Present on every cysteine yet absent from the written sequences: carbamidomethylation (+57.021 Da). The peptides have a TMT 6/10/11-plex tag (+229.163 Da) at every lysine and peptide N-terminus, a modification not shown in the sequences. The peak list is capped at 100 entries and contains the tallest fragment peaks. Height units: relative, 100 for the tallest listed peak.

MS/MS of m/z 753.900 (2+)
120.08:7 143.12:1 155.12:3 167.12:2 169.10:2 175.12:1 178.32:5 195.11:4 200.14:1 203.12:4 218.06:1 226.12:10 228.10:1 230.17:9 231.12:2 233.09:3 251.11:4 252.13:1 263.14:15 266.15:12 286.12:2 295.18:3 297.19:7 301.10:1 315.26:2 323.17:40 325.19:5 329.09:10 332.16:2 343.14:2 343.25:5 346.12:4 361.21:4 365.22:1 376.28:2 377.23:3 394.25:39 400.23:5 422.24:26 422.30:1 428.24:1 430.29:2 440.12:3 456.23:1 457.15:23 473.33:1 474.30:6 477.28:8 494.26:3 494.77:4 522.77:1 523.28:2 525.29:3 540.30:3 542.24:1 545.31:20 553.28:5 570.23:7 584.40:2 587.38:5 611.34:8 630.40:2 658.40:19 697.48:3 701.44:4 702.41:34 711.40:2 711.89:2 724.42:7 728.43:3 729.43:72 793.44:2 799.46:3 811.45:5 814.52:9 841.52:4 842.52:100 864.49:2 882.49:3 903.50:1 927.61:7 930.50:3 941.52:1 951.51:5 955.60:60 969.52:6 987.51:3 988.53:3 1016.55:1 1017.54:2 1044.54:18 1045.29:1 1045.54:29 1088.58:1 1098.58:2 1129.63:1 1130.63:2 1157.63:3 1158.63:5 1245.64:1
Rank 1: MLLDPMGGIVMT
Conf.: 0.90
Next best: none found
Modifications: only the fixed ones
Calculated monoisotopic mass: 1505.7859 Da
Bonds covered: 10 of 11
Protein match: T-complex protein 1 subunit gamma (CCT3, P49368)
Taxon: Homo sapiens
Neutral mass: 1505.785 Da
Order not fixed by the main ion series: M11-T12
Assigned peaks: 702.41 = b4, 1044.54 = b8, 230.17 = cleaved tag, 474.30 = b2, 587.38 = b3, 251.11 = y2, 361.21 = b1, 799.46 = b5, 233.09 = y2-H2O, 930.50 = b6, 987.51 = b7, 1157.63 = b9, 332.16 = y3-H2O, 1016.55 = a8, 1129.63 = a9

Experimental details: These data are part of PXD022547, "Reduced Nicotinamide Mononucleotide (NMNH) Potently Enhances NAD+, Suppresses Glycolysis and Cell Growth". Sample organism: Homo sapiens. Sample conditions: material: cultured cells. The proteins underwent trypsin digestion. Data were collected with HCD fragmentation on Orbitrap Fusion Lumos.